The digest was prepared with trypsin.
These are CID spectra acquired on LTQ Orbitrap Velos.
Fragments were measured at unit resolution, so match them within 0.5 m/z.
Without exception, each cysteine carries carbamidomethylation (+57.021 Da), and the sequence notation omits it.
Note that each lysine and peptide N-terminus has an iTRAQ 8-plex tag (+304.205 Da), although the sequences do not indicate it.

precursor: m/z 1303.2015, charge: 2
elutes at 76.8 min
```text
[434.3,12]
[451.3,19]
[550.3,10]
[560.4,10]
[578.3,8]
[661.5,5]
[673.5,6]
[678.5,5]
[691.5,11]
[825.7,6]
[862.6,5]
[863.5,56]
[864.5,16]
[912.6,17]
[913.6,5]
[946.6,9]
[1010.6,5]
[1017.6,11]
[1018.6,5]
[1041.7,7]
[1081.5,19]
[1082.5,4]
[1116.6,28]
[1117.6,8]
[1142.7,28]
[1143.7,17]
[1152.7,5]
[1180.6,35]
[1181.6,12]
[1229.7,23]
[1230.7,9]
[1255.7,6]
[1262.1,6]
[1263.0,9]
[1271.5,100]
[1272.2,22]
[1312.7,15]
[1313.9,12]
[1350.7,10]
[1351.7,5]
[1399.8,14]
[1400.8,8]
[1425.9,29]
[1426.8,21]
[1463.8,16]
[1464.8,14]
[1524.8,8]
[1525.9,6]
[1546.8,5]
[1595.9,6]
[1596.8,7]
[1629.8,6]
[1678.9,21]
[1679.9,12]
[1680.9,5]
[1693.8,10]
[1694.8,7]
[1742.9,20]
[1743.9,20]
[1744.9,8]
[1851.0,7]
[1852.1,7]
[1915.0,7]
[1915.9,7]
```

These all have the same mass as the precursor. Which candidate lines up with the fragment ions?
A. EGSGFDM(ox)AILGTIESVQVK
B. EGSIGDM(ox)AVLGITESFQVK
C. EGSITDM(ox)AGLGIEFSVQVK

EGSIGDM(ox)AVLGITESFQVK, listed as B.

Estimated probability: 0.99
Peaks accounted for: [(434.3, "b1"), (451.3, "y1"), (550.3, "a3 or y2"), (560.4, "b3-H2O"), (578.3, "b3"), (661.5, "y3-NH3"), (673.5, "b4-H2O"), (678.5, "y3"), (691.5, "b4"), (825.7, "y4"), (863.5, "b6"), (864.5, "b6 isotope"), (912.6, "y5"), (913.6, "y5 isotope"), (1010.6, "b7"), (1041.7, "y6"), (1081.5, "b8"), (1082.5, "b8 isotope"), (1142.7, "y7"), (1143.7, "y7 isotope"), (1152.7, "a9"), (1180.6, "b9"), (1181.6, "b9 isotope"), (1255.7, "y8"), (1312.7, "y9"), (1313.9, "y9 isotope"), (1350.7, "b11"), (1351.7, "b11 isotope"), (1425.9, "y10"), (1426.8, "y10 isotope"), (1463.8, "b12"), (1464.8, "b12 isotope"), (1524.8, "y11"), (1525.9, "y11 isotope"), (1546.8, "b13-H2O"), (1595.9, "y12"), (1693.8, "b14"), (1694.8, "b14 isotope"), (1742.9, "y13"), (1743.9, "y13 isotope"), (1915.0, "y15"), (1915.9, "y15 isotope")]